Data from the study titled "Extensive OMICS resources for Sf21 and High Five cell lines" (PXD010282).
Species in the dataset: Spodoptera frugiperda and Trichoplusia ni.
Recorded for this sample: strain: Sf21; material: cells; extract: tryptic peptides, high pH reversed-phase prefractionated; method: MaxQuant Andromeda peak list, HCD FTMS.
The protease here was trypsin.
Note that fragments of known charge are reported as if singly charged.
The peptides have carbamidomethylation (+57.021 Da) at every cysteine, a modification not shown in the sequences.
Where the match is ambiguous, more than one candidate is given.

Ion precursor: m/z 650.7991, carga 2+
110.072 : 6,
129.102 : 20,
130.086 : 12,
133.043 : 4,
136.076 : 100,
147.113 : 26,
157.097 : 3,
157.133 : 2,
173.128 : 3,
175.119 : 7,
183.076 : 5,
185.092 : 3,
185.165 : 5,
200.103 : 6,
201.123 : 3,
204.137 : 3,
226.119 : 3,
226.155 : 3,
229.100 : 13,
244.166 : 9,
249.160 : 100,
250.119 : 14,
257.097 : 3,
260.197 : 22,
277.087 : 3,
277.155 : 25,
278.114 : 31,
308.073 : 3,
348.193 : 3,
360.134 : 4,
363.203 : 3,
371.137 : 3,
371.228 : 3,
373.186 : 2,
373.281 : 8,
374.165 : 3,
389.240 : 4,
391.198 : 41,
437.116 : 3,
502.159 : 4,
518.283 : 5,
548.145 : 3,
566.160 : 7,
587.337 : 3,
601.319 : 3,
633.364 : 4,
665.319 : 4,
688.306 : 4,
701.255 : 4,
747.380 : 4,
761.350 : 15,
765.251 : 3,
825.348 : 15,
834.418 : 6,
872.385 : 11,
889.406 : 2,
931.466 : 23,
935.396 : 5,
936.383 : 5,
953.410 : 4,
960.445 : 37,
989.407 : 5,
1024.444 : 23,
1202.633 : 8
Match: YIAQCM[+15.9949]EEIK (very high)
Modified residues: oxidation on M6; Formula: C55H89N13O19S2; Bonds covered: 8 of 9; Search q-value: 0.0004; Precursor neutral mass: 1299.584 Da; Stretches of unproven order: Y1-I2
Interpreted peaks:
y1	147.113
y2	260.197
y3	389.240
y4	518.283
y5	665.319
y6	825.348
y7	953.410
y8	1024.444
b2	277.155
b3	348.193
y1-H2O	129.102
y1-NH3	130.086
y3-H2O	371.228
y5-CH4SO	601.319
y6-CH4SO	761.350
y7-CH4SO	889.406
y7-H2O	935.396
y7-NH3	936.383
y8-CH4SO	960.445
a2	249.160
internal AQ	200.103
internal M[+15.9949]E	277.087
internal CM[+15.9949]	308.073
internal AQC	360.134
internal CM[+15.9949]E	437.116
internal CM[+15.9949]EE	566.160
C(cam) immonium	133.043
Y immonium	136.076